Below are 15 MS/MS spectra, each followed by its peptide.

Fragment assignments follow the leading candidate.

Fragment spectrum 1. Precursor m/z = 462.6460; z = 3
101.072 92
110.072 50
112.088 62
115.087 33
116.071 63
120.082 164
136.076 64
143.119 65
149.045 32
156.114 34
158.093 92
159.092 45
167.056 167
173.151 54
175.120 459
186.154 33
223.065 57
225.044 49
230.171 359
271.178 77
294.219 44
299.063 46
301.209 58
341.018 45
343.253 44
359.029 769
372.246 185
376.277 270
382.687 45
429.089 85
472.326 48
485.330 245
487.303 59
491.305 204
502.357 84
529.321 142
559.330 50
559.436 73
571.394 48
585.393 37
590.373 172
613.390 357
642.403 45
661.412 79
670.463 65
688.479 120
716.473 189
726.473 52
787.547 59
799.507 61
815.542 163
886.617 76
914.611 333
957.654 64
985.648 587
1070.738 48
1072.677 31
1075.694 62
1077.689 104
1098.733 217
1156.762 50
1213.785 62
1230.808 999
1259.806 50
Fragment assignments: 112.088: imm R-17 | 158.093: y1-17 | 175.120: y1 | 230.171: whole tag | 271.178: y2-17 | 294.219: b1(2+) | 472.326: y4 | 559.436: a1 | 571.394: y5 | 670.463: y6 | 688.479: a2 | 716.473: b2 | 787.547: a3 | 799.507: y7 | 815.542: b3 | 886.617: a4 | 914.611: b4 | 957.654: a5 | 985.648: b5 | 1070.738: a6 | 1098.733: b6
Top candidate: [TMT6plex]-K[TMT6plex]EVVALLR
ID confidence: 0.99
Other possibilities: none in contention

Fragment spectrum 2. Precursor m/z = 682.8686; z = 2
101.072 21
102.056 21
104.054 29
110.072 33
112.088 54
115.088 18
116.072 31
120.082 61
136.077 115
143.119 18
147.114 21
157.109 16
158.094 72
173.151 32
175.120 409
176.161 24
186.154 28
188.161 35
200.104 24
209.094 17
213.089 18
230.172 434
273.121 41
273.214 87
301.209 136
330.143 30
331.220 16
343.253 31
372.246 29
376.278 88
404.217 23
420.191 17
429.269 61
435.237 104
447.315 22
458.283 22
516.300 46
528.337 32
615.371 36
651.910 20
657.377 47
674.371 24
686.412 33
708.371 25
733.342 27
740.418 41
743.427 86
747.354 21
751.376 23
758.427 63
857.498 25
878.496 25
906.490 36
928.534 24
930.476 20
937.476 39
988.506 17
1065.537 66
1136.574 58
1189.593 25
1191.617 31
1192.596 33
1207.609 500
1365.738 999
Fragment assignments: 102.056: imm E | 112.088: imm R-17 | 120.082: imm F | 157.109: y1-18 | 158.094: y1-17 | 175.120: y1 | 230.172: whole tag | 273.121: y2-17 | 273.214: a1 | 301.209: b1 | 372.246: b2 | 420.191: y3-17 | 429.269: b3 | 528.337: b4 | 657.377: b5 | 708.371: y6 | 740.418: b6-18 | 758.427: b6 | 857.498: b7 | 928.534: b8
Top candidate: [TMT6plex]-AAGVETVAFDR
ID confidence: 0.90
Other possibilities: none in contention

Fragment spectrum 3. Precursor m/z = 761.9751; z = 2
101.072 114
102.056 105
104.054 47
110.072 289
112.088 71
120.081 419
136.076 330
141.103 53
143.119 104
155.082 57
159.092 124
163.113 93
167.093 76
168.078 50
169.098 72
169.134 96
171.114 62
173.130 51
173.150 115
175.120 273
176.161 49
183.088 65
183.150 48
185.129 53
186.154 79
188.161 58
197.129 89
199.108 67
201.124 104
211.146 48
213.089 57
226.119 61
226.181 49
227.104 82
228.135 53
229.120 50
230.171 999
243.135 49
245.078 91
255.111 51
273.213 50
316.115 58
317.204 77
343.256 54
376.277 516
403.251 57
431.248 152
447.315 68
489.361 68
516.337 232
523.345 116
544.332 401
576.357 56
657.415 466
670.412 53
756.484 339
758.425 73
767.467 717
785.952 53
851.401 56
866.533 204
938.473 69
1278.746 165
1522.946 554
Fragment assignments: 120.081: imm F | 230.171: whole tag | 317.204: b1 | 376.277: y1 | 403.251: a2 | 431.248: b2 | 516.337: a3 | 523.345: y2 | 544.332: b3 | 657.415: b4 | 670.412: y3 | 756.484: b5 | 767.467: y4 | 866.533: y5 | 1522.946: p
Top candidate: [TMT6plex]-SNLIVPFFK[TMT6plex]
ID confidence: 0.99
Other possibilities: none in contention

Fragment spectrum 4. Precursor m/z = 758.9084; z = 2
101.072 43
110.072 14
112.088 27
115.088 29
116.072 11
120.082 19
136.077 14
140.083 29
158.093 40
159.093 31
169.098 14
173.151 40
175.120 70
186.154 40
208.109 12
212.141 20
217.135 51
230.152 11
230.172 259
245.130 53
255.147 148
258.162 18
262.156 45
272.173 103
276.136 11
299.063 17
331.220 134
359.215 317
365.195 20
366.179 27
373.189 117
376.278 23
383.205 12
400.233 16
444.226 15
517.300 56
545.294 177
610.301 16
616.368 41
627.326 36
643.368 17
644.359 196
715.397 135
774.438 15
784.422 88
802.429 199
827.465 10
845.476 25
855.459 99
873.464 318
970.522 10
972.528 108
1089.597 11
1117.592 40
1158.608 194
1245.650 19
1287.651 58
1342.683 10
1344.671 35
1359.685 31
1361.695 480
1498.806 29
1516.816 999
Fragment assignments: 101.072: imm Q | 112.088: imm R-17 | 120.082: imm F | 158.093: y1-17 | 159.093: imm W | 169.098: internal AP | 175.120: y1 | 217.135: internal PF-28 | 230.172: whole tag | 245.130: internal PF | 255.147: y2-17 | 272.173: y2 | 276.136: internal FQ | 331.220: a1 | 359.215: b1 | 373.189: internal PFQ | 383.205: y3-17 | 400.233: y3 | 444.226: internal WVAS | 517.300: a2 | 545.294: b2 | 616.368: a3 | 627.326: y5-17 | 644.359: b3 | 715.397: b4 | 774.438: a5 | 784.422: b5-18 | 802.429: b5 | 845.476: a6 | 855.459: b6-18 | 873.464: b6 | 970.522: b7 | 972.528: y9 | 1089.597: a8 | 1117.592: b8 | 1158.608: y10 | 1245.650: b9 | 1342.683: b10 | 1516.816: p
Top candidate: [TMT6plex]-EWVASAPFQPR
ID confidence: 0.99
Other possibilities: none in contention

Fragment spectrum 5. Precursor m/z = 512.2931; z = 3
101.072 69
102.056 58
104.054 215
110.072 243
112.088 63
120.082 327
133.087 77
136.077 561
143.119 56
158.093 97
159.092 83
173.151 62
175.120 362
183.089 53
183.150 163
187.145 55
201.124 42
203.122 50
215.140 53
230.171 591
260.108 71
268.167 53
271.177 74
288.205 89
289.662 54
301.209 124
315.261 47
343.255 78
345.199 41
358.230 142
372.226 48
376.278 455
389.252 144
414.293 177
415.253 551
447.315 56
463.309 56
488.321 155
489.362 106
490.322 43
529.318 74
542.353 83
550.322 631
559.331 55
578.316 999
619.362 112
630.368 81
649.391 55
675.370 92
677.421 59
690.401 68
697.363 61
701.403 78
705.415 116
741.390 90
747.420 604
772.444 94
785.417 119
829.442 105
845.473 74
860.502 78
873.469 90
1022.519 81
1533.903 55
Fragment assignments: 101.072: imm Q | 104.054: imm M | 112.088: imm R-17 | 136.077: imm Y | 158.093: y1-17 | 175.120: y1 | 187.145: internal TL-28 | 201.124: internal VT | 215.140: internal TL | 230.171: whole tag | 260.108: internal GAM | 268.167: internal PIG | 271.177: y2-17 | 288.205: y2 | 358.230: b1 | 372.226: y3-17 | 389.252: y3 | 415.253: b2 | 488.321: y4 | 550.322: a3 | 578.316: b3 | 619.362: y5 | 675.370: b4 | 690.401: y6 | 747.420: y7 | 845.473: b6 | 860.502: y8
Top candidate: [TMT6plex]-QGYPIGAMVTLR
ID confidence: 0.99
Other possibilities: none in contention

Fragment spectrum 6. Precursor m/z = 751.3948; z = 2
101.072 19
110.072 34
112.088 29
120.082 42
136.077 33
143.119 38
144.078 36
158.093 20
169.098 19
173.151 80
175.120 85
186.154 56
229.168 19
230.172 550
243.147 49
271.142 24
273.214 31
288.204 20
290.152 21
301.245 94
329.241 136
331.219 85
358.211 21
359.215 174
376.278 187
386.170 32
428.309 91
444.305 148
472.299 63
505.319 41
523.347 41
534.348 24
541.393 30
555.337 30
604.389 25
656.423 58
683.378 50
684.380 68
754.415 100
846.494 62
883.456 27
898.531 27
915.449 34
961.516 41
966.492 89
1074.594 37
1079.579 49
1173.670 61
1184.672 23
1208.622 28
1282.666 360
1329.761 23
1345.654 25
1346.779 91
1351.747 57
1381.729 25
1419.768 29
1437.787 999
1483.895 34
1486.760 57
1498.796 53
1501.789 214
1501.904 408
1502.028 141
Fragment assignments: 120.082: imm F | 230.172: whole tag | 331.219: a1 | 359.215: b1 | 376.278: y1 | 444.305: a2 | 472.299: b2 | 523.347: y2 | 555.337: b3-64 | 683.378: y3 | 684.380: b4-64 | 754.415: y4 | 883.456: y5 | 915.449: b6-64 | 966.492: y6-64 | 1079.579: y7-64 | 1501.789: p
Top candidate: [TMT6plex]-EIM[Oxidation]EAC[Carbamidomethyl]FK[TMT6plex]
ID confidence: 0.99
Other possibilities: none in contention

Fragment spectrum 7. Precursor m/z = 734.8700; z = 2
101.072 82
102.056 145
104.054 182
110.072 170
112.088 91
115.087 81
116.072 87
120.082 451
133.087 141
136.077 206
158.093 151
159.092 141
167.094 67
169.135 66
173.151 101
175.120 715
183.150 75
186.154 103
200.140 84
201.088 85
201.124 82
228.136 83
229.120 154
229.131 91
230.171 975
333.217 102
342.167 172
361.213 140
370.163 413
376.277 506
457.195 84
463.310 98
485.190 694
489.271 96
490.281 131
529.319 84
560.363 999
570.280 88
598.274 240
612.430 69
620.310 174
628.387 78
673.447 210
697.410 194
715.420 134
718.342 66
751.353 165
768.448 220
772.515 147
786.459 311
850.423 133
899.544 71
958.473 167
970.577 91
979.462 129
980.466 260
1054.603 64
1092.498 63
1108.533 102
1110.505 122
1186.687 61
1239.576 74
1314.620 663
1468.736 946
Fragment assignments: 101.072: imm Q | 102.056: imm E | 104.054: imm M | 112.088: imm R-17 | 158.093: y1-17 | 175.120: y1 | 229.131: y2-17 | 230.171: whole tag | 333.217: a1 | 361.213: b1 | 489.271: b2 | 490.281: y4 | 620.310: b3 | 751.353: b4 | 850.423: b5 | 979.462: b6 | 980.466: y8 | 1092.498: b7-18 | 1108.533: y9 | 1110.505: b7 | 1468.736: p
Top candidate: [TMT6plex]-MQMMVEMLAR
ID confidence: 0.99
Other possibilities: none in contention

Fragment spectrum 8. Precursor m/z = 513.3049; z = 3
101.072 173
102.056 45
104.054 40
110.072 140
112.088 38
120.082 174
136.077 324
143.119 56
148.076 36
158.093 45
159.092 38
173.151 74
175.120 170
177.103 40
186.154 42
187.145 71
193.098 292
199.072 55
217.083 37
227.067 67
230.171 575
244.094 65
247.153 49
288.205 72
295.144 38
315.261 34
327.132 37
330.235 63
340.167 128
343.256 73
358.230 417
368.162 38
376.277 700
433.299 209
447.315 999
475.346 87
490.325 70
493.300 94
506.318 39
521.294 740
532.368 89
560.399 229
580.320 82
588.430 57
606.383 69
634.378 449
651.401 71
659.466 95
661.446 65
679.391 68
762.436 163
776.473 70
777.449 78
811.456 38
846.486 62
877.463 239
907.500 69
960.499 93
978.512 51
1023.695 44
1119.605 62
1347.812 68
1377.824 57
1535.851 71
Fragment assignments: 101.072: imm Q | 136.077: imm Y | 199.072: internal DT-18 | 217.083: internal DT | 230.171: whole tag | 244.094: internal QD | 330.235: a1 | 358.230: b1 | 376.277: y1 | 447.315: y2 | 493.300: a2 | 521.294: b2 | 560.399: y3 | 606.383: a3 | 634.378: b3 | 661.446: y4 | 762.436: b4 | 776.473: y5 | 877.463: b5 | 960.499: b6-18 | 978.512: b6
Top candidate: [TMT6plex]-QYLQDTLAK[TMT6plex]
ID confidence: 0.99
Other possibilities: none in contention

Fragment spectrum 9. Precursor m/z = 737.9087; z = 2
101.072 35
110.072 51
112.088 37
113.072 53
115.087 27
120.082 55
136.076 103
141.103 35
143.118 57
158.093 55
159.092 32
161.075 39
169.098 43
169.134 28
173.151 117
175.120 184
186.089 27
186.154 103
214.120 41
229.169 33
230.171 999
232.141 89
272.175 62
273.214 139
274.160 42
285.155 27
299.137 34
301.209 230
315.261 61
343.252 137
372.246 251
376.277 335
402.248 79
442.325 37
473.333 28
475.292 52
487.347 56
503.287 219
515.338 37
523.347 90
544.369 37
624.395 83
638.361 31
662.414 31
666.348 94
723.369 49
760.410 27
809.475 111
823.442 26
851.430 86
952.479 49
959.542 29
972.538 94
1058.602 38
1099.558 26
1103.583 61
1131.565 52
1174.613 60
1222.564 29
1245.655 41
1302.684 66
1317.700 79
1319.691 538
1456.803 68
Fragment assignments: 101.072: imm Q | 120.082: imm F | 136.076: imm Y | 230.171: whole tag | 273.214: a1 | 301.209: b1 | 372.246: b2 | 376.277: y1 | 475.292: a3 | 503.287: b3 | 523.347: y2 | 624.395: y3 | 666.348: b4 | 723.369: b5 | 809.475: y5 | 823.442: a6 | 851.430: b6 | 952.479: b7 | 972.538: y6 | 1099.558: b8 | 1103.583: y7 | 1174.613: y8
Top candidate: [TMT6plex]-AAMYGQTFK[TMT6plex]
ID confidence: 0.99
Other possibilities: none in contention

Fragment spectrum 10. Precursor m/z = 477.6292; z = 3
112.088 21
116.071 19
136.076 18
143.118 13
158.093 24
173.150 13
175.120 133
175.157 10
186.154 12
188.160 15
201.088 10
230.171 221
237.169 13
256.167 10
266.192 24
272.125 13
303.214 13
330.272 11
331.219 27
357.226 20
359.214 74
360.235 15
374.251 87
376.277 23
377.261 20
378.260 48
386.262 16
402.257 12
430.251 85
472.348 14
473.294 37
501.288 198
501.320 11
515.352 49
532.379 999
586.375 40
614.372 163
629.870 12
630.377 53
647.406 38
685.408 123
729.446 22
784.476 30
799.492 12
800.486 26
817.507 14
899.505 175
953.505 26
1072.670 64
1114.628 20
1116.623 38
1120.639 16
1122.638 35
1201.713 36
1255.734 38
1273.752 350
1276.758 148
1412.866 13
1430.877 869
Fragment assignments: 112.088: imm R-17 | 158.093: y1-17 | 175.120: y1 | 230.171: whole tag | 256.167: internal AAL | 331.219: a1 | 359.214: b1 | 402.257: a2 | 430.251: b2 | 473.294: a3 | 501.288: b3 | 501.320: y7(2+) | 515.352: y2-17 | 532.379: y2 | 586.375: a4 | 614.372: b4 | 630.377: y3-17 | 647.406: y3 | 685.408: b5 | 729.446: y4-17 | 784.476: b6 | 800.486: y5-17 | 817.507: y5 | 899.505: b7 | 1072.670: y8 | 1430.877: p
Top candidate: [TMT6plex]-EAALAVDK[TMT6plex]R
ID confidence: 0.99
Other possibilities: none in contention

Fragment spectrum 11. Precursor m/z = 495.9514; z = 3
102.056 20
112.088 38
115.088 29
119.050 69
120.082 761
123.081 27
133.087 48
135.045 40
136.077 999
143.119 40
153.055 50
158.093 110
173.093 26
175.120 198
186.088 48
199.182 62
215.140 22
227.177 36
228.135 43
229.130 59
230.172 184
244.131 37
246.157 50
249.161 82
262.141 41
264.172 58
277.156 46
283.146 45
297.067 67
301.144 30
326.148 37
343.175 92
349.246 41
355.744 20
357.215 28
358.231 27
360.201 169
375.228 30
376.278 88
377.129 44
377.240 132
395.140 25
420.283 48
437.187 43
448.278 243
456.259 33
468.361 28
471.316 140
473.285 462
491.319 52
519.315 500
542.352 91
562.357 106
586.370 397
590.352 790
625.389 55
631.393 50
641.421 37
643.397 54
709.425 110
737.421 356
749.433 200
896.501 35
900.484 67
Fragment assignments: 112.088: imm R-17 | 120.082: imm F | 136.077: imm Y | 158.093: y1-17 | 175.120: y1 | 186.088: internal NA | 199.182: internal LL-28 | 227.177: internal LL | 228.135: internal LN | 229.130: y2-17 | 230.172: whole tag | 246.157: y2 | 249.161: internal YL-28 | 277.156: internal YL | 343.175: y3-17 | 349.246: a1 | 360.201: y3 | 377.240: b1 | 420.283: a2 | 448.278: b2 | 456.259: y4-17 | 473.285: y4 | 491.319: a3 | 519.315: b3 | 562.357: a4 | 586.370: y5 | 590.352: b4 | 709.425: a5 | 737.421: b5 | 749.433: y6 | 896.501: y7 | 900.484: b6
Top candidate: [TMT6plex]-FAAAFYLLNAR
ID confidence: 0.99
Other possibilities: none in contention

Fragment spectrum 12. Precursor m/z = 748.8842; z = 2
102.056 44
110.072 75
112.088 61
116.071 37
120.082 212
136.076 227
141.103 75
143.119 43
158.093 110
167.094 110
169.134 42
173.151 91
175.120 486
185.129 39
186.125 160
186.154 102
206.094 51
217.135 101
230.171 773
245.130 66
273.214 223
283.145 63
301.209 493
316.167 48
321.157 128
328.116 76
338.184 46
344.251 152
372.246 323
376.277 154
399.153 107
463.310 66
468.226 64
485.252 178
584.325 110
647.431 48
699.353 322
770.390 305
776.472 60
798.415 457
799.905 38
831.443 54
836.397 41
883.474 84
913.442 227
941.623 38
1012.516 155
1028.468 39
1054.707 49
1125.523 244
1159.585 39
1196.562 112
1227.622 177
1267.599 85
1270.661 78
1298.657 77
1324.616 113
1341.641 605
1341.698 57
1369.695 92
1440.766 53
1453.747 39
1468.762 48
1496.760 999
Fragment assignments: 102.056: imm E | 112.088: imm R-17 | 120.082: imm F | 136.076: imm Y | 158.093: y1-17 | 175.120: y1 | 185.129: internal AI | 230.171: whole tag | 273.214: a1 | 301.209: b1 | 321.157: y2-17 | 328.116: internal PDD | 338.184: y2 | 344.251: a2 | 372.246: b2 | 399.153: internal APDD | 468.226: y3-17 | 485.252: y3 | 584.325: b4 | 699.353: b5 | 770.390: b6 | 798.415: y6 | 883.474: b7 | 913.442: y7 | 1012.516: b8 | 1028.468: y8 | 1125.523: y9 | 1159.585: b9 | 1196.562: y10 | 1496.760: p
Top candidate: [TMT6plex]-AAPDDAIEFYR
ID confidence: 0.99
Other possibilities: none in contention

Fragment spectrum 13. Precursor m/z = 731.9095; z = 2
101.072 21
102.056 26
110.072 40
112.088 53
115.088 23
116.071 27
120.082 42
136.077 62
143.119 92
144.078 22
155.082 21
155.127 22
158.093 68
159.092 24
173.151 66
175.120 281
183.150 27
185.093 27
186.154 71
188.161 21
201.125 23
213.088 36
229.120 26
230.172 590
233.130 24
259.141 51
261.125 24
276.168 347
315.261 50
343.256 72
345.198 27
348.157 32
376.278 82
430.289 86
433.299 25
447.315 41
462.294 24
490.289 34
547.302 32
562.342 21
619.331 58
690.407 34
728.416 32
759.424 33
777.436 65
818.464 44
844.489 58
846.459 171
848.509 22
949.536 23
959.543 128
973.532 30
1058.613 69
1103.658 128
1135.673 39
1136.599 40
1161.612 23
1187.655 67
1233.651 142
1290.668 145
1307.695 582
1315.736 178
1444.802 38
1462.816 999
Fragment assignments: 102.056: imm E | 112.088: imm R-17 | 136.077: imm Y | 158.093: y1-17 | 175.120: y1 | 230.172: whole tag | 259.141: y2-17 | 276.168: y2 | 462.294: a2 | 490.289: b2 | 619.331: b3 | 818.464: a5 | 844.489: y7 | 846.459: b5 | 959.543: b6 | 973.532: y8 | 1058.613: b7 | 1136.599: y9 | 1187.655: b8 | 1462.816: p
Top candidate: [TMT6plex]-PYENILVETR
ID confidence: 0.99
Other possibilities: none in contention

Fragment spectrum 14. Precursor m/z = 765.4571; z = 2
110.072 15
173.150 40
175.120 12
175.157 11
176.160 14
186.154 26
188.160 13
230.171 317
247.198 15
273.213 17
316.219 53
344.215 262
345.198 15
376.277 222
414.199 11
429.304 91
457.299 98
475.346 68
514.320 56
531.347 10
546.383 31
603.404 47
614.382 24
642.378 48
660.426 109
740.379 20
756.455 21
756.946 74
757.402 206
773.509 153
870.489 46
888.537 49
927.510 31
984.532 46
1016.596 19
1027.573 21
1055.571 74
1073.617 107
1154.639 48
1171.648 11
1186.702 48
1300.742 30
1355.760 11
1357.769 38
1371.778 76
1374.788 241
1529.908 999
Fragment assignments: 230.171: whole tag | 316.219: a1 | 344.215: b1 | 376.277: y1 | 414.199: internal IGQD | 429.304: a2 | 457.299: b2 | 475.346: y2 | 514.320: b3 | 546.383: y3 | 603.404: y4 | 614.382: a4 | 642.378: b4 | 660.426: y5 | 740.379: b5-17 | 756.455: p-18(2+) | 756.946: p-17(2+) | 757.402: b5 | 773.509: y6 | 870.489: b6 | 888.537: y7 | 927.510: b7 | 984.532: b8 | 1016.596: y8 | 1027.573: a9 | 1055.571: b9 | 1073.617: y9 | 1154.639: b10 | 1186.702: y10 | 1529.908: p
Top candidate: [TMT6plex]-NIGQDLGGAVK[TMT6plex]
ID confidence: 0.99
Other possibilities: none in contention

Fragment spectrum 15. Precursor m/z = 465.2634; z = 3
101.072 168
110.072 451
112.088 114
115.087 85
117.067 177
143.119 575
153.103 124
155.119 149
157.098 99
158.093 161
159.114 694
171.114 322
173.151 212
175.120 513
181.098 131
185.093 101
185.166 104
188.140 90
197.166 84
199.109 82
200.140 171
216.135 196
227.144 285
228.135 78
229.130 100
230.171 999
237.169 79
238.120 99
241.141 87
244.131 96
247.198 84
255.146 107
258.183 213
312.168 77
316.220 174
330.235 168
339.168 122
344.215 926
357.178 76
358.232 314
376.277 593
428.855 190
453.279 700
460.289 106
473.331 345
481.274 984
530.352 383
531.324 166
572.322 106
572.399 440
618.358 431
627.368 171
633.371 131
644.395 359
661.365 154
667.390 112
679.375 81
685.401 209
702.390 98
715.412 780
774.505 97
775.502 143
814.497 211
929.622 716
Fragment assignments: 110.072: imm H | 112.088: imm R-17 | 158.093: y1-17 | 175.120: y1 | 229.130: y2-17 | 230.171: whole tag | 241.141: b2(2+) | 316.220: a1 | 344.215: b1 | 357.178: internal TPSA | 453.279: a2 | 460.289: y4 | 481.274: b2 | 531.324: y5 | 618.358: y6 | 661.365: b4-18 | 679.375: b4 | 715.412: y7
Top candidate: [TMT6plex]-NHPTPSATLAR
ID confidence: 0.99
Other possibilities: none in contention

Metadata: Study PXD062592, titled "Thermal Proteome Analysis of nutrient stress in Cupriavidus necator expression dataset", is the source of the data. The sample was taken from Cupriavidus necator H16. Proteins were proteolysed with trypsin. What were the spectra measured on? Q Exactive. The software merged each recognised isotope cluster into one peak at charge 1.